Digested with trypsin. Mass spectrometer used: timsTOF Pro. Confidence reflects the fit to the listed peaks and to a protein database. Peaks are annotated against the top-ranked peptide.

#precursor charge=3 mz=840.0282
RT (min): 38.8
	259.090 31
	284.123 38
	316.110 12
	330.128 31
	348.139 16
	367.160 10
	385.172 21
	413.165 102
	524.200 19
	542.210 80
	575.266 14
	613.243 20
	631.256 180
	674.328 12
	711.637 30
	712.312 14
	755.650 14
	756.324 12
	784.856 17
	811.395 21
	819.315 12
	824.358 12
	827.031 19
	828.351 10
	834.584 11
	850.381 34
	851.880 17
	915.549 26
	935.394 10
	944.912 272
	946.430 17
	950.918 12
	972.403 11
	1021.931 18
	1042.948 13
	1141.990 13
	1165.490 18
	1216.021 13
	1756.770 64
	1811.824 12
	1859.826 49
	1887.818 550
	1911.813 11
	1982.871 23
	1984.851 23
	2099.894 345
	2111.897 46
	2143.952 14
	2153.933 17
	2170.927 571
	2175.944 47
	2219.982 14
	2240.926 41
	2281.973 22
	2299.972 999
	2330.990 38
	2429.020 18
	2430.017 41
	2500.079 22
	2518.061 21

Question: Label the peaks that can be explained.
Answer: 348.139 = y3, 631.256 = y6, 819.315 = y8, 972.403 = y18++, 1021.931 = y19++, 1165.490 = y22++, 1216.021 = y23++, 575.266 = b6, 674.328 = b7, 811.395 = b8, 784.856 = b15++, 850.381 = b16++, 1756.770 = b17, 1887.818 = b18, 1984.851 = b19, 2099.894 = b20, 2170.927 = b21, 2299.972 = b22, 2429.020 = b23, 330.128 = y3-H2O, 613.243 = y6-H2O, 2153.933 = y20-H2O, 935.394 = b18-H2O++, 2281.973 = b22-H2O, 1859.826 = a18, 2518.061 = precursor, 259.090 = internal EE, 284.123 = internal PDA, 316.110 = internal DAE, 413.165 = internal PDAE, 542.210 = internal PDAEE, 2430.017 = b23 iso1

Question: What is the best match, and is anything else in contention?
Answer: STTGEVVHVDAGFHMMGMPDAEEA
Probability correct: 99%

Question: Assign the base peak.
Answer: m/z 2299.972 represents b22, namely the first 22 residues (STTGEVVHVDAGFHMMGMPDAE), charge 1+.

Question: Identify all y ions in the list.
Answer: y3, y6, y8, y18, y19, y22 and y23.